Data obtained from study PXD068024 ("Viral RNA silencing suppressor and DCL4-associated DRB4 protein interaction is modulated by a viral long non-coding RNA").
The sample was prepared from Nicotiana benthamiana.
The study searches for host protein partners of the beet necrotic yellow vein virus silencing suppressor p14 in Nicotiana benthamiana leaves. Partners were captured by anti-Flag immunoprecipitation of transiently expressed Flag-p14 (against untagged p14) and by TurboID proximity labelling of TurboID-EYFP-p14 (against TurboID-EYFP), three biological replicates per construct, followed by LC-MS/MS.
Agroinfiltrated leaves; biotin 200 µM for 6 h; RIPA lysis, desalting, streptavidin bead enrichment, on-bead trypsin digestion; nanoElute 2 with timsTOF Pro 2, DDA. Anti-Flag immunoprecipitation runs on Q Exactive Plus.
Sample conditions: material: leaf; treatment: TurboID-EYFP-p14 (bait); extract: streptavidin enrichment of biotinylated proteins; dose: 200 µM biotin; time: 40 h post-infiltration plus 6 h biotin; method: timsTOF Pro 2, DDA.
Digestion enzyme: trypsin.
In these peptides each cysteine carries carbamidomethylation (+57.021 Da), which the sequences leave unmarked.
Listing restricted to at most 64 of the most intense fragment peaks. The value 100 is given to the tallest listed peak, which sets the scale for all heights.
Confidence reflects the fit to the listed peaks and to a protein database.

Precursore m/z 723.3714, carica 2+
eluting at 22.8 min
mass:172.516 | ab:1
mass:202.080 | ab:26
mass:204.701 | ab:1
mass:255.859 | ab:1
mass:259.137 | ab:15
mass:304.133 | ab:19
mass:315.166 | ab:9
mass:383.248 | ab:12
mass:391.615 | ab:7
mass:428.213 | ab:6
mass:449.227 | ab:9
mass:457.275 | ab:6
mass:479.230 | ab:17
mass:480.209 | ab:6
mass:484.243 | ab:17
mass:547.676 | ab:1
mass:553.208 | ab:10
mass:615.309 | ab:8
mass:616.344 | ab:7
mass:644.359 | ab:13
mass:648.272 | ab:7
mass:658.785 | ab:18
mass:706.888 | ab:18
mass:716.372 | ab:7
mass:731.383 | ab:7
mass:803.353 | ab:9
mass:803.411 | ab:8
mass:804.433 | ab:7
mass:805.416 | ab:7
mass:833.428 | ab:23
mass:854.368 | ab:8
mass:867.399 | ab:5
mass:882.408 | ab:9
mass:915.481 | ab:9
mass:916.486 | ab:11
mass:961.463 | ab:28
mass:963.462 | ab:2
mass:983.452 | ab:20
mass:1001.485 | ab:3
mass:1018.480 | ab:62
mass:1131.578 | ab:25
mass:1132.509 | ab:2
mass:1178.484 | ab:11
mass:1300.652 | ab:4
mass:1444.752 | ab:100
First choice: SNIIGSASTGTFYK [90%]
Modified residues: none
Chemical formula: C64H100N16O22
Bonds covered: 6 of 13
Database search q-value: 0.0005
Residues whose order the peaks leave open: S1-N2, S6-S8, G10-K14
Explained peaks: y5 615.309; y6 716.372; y9 961.463; y10 1018.480; y11 1131.578; b2 202.080; b3 315.166